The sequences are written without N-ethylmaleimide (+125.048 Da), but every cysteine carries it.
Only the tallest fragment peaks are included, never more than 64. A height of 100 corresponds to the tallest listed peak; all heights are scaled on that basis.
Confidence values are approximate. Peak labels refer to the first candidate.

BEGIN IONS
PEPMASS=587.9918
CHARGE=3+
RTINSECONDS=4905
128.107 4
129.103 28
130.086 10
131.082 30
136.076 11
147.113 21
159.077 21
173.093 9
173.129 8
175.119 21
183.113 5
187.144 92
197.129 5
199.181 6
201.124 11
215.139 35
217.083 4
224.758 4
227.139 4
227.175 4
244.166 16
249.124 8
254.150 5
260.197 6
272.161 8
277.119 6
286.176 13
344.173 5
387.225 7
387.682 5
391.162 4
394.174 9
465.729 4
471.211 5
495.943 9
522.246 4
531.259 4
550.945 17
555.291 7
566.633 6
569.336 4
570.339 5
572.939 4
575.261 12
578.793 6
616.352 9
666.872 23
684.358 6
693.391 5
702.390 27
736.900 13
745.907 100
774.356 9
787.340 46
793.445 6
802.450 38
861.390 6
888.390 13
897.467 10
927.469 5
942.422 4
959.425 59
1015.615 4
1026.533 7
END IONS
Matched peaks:
y1-H2O	129.103
y1-NH3	130.086
a2	131.082
y1	147.113
b2	159.077
a3	244.166
b3-H2O	254.150
y2	260.197
b3	272.161
y10++	616.352
y11++	666.872
y12-H2O++	693.391
y12++	702.390
y13-H2O++	736.900
y13++	745.907
y14-H2O++	793.445
y14++	802.450
y8	1015.615
Best hit: SAISATTDEKLQEKLK (prob. 0.99)
Explained intensity: 41% | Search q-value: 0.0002 | From protein: non-specific serine/threonine protein kinase (sti, M9PI41) | Taxon: Drosophila melanogaster | Residues the ladder does not order: S1-A2, T7-D8, E9-K14
Likely also present: TIATPDACTR, charge 2, m/z 587.28; its peaks: y1 175.119, b2 215.139, b3 286.176, b4 387.225, y4 575.261, y6 787.340, y7 888.390, y8 959.425

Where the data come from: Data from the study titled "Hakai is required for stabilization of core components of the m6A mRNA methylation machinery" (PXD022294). This one is from Drosophila melanogaster. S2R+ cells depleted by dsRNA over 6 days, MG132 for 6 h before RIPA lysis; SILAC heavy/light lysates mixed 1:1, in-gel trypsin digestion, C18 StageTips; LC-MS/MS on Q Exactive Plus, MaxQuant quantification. Sample conditions: strain: S2R+; material: cells; genotype: control knockdown (lacZ dsRNA). Digestion protease: trypsin. Instrument: Q Exactive Plus (fragmentation by HCD).